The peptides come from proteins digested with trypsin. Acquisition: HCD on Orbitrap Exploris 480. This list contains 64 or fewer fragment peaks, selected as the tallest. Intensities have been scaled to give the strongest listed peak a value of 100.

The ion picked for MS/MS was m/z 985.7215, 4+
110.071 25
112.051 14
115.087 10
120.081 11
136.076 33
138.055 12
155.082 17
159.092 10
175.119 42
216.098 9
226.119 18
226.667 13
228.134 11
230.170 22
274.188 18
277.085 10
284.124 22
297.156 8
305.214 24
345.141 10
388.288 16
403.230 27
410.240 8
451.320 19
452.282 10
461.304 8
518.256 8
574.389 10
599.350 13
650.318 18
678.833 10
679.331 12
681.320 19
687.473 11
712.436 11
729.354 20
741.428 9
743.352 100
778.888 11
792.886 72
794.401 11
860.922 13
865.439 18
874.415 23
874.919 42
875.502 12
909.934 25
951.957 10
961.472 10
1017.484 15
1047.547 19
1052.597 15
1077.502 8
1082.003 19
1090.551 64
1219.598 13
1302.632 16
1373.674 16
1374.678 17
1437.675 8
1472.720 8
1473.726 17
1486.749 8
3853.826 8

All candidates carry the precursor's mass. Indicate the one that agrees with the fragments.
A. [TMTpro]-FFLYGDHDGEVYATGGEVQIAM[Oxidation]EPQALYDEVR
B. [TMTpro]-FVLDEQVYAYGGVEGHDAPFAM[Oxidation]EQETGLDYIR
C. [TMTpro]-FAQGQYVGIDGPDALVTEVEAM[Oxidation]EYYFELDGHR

The answer is A.

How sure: 99%
Peak identities: 175.119 y1, 274.188 y2, 403.230 y3, 518.256 y4, 681.320 y5, 794.401 y6, 865.439 y7, 1090.551 y9, 1219.598 y10, 1437.675 y12, 452.282 b1, 599.350 b2, 712.436 b3, 875.502 b4, 1047.547 b6, 650.318 b8^2, 678.833 b9^2, 743.352 b10^2, 792.886 b11^2, 874.415 b12^2, 909.934 b13^2, 1017.484 b16^2, 1082.003 b17^2, 1302.632 y11-64, 1373.674 y12-64, 1486.749 y13-64, 216.098 TGG internal, 226.119 PQ internal, 228.134 VQ internal, 277.085 M[Oxidation]E internal, 297.156 PQA internal, 345.141 TGGE internal, 410.240 PQAL internal, 110.071 Imm-H, 120.081 Imm-F, 136.076 Imm-Y, 305.214 tag ion, 679.331 b9^2 isotope, 874.919 b12^2 isotope, 1374.678 y12-64 isotope